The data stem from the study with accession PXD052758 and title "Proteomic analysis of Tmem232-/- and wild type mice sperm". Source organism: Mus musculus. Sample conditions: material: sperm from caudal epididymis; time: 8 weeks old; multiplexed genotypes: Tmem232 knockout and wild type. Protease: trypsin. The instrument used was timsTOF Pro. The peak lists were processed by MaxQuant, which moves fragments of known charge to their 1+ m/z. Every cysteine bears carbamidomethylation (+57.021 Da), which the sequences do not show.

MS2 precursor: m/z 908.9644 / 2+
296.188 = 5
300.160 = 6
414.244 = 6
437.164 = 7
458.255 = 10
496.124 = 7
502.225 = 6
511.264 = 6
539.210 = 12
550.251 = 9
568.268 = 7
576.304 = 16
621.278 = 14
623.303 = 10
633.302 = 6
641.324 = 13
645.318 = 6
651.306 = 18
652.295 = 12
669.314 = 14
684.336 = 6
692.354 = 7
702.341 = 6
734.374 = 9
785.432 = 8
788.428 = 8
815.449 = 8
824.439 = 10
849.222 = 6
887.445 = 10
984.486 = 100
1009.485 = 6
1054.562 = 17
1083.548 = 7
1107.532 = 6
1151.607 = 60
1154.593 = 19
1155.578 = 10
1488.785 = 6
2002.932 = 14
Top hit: IDFSSIAVPGTSNPQQR [probable, 90%]
Mods: none
Chemical formula: C78H125N23O27
Error: +1.5 ppm
Bonds covered: 4 of 16
Source protein: Protein DDI1 homolog 2 (Ddi2, A2ADY9)
Residues: 94-110
Organism: Mus musculus
Order not shown by the fragments: I1-S5, P9-R17
Identified fragments: 437.164: int(DFSS); 511.264: y(4)-17; 550.251: b(5); 645.318: b(6)-18; 734.374: b(7); 984.486: y(9); 1083.548: y(10); 1154.593: y(11)